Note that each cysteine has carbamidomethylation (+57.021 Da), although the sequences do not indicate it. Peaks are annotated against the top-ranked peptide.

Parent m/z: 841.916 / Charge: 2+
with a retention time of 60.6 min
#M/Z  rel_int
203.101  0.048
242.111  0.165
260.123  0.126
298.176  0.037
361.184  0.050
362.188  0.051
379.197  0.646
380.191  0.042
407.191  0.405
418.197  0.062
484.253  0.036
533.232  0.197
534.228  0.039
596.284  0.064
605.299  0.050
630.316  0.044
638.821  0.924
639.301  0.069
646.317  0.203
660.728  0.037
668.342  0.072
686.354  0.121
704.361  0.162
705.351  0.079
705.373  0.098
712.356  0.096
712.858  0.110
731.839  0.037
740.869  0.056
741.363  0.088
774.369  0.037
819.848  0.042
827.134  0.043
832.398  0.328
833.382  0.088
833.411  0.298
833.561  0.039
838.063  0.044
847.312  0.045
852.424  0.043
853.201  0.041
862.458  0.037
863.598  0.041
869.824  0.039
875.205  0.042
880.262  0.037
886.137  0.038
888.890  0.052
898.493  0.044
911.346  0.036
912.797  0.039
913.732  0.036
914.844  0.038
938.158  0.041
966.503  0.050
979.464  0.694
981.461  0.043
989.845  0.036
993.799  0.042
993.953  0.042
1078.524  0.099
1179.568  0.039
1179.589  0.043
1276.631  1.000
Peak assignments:
1276.631 y10
638.821 y10^2
979.464 y7
379.197 a4
407.191 b4
832.398 y6
833.411 parent-17^2
646.317 y5
533.232 y4
242.111 b3-18
704.361 b7
260.123 b3
686.354 b7-18
712.858 y11^2 M+1
1078.524 y8
712.356 y11^2
418.197 y3
740.869 y12^2
605.299 b6
203.101 b2
630.316 y10-17^2
1179.589 y9
298.176 internal-PTV
Best hit: TTGFPTVFWLDENR
Conf.: 99%
Formula: C78H111N19O23
Share of listed intensity explained: 75%
Bond coverage: 10 of 13
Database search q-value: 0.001
Protein: Isocitrate dehydrogenase (NADP(+)) (NEF87_000071, A0ABY6HMJ4)
Protein's organism: Candidatus Lokiarchaeum
Observed mass: 1681.817 Da
Residues whose order the peaks leave open: E12-R14

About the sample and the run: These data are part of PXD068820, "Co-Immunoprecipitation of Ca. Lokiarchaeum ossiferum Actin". Taxonomy: Candidatus Lokiarchaeum ossiferum. Sample details: material: formaldehyde-crosslinked cell lysate; treatment: anti-Lokiactin antibody pull-down; extract: immunoprecipitation, on-bead digest. The digestion used trypsin. Acquisition instrument: timsTOF HT.